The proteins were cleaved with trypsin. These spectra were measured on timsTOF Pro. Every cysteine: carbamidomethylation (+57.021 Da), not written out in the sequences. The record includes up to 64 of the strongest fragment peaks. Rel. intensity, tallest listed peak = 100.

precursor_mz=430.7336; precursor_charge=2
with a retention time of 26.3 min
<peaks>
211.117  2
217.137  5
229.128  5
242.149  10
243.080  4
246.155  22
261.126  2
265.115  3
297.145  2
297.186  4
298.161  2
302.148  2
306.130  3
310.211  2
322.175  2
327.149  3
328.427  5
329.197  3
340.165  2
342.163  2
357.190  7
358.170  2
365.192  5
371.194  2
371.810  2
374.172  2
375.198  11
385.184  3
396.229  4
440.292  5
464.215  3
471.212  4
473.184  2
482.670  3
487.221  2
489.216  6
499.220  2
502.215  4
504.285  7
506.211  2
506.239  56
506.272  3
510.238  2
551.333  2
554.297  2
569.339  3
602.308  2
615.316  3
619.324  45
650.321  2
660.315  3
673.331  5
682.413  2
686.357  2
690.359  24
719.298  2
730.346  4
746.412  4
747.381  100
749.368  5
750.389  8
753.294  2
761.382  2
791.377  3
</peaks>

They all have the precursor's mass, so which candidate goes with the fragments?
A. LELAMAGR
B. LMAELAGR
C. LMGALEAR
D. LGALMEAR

D, sequence LGALMEAR. The b and y ion matches total 2 for A, 2 for B, 6 for C and 9 for D.

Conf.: probable
Fragment assignments: y2-NH3 (229.13), b3 (242.15), y2 (246.16), y3-H2O (357.19), y3-NH3 (358.17), y7-H2O²⁺ (365.19), internal LME (374.17), y3 (375.20), y4-NH3 (489.22), y4 (506.24), b6 (615.32), y5 (619.32), y6-NH3 (673.33), b7 (686.36), y6 (690.36), y7 (747.38)